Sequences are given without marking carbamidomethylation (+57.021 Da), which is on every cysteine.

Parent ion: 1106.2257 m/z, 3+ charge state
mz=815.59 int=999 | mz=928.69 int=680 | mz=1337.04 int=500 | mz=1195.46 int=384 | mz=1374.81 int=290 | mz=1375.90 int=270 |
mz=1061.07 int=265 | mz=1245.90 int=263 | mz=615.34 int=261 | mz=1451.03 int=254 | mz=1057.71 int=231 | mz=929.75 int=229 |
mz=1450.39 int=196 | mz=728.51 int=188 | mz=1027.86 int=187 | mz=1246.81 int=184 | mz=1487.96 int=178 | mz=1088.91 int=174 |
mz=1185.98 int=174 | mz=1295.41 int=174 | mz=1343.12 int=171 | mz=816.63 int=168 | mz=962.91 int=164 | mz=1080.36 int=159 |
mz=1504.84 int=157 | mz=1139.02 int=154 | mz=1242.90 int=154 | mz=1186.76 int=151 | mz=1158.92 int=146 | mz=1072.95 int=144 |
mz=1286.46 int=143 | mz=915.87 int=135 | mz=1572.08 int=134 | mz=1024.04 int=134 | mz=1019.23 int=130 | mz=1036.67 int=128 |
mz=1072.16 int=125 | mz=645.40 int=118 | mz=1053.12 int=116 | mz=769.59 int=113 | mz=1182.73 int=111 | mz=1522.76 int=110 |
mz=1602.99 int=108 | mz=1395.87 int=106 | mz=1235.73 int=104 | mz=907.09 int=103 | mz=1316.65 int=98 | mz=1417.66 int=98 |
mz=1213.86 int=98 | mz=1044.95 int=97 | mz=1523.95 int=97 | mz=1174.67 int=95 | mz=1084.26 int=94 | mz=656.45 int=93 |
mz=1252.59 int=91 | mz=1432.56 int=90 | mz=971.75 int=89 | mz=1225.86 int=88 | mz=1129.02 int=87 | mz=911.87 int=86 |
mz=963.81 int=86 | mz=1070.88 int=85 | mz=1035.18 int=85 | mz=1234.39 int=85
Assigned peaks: y5+ 615.34 | b6+ 645.40 | y6+ 728.51 | y7+ 815.59 | y7+ iso1 816.63 | b17++ 915.87 | y8+ 928.69 | y8+ iso1 929.75 | b19++ 1036.67 | y9+ 1057.71 | y19++ 1072.16 | b20++ 1080.36 | y20++ 1129.02 | b11+ 1174.67 | b22++ 1195.46 | y22++ 1235.73 | y11+ 1245.90 | y11+ iso1 1246.81 | b24++ 1295.41 | y24++ 1337.04 | y12+ 1374.81 | y12+ iso1 1375.90 | y26++ 1450.39 | y13+ 1487.96 | b14+ 1504.84 | b29++ 1572.08 | y14+ 1602.99
Candidate: NDGMNISDTLIKDSPLDIESTEISINNLVR
Est. probability: 99%
Mods: none
Mass error: +1.5 ppm
Bonds covered: 17 of 29
Observed mass: 3315.655 Da
Order not shown by the fragments: N1-M4, N5-I6, S7-D8, T9-L10, K12-S14, P15-L16, N26-V29

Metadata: Sampled organism(s): Staphylococcus aureus subsp. aureus str. Newman. Proteolytic enzyme: trypsin. Ions fragmented via CID. The fragment scans are low resolution (about ±0.5 m/z).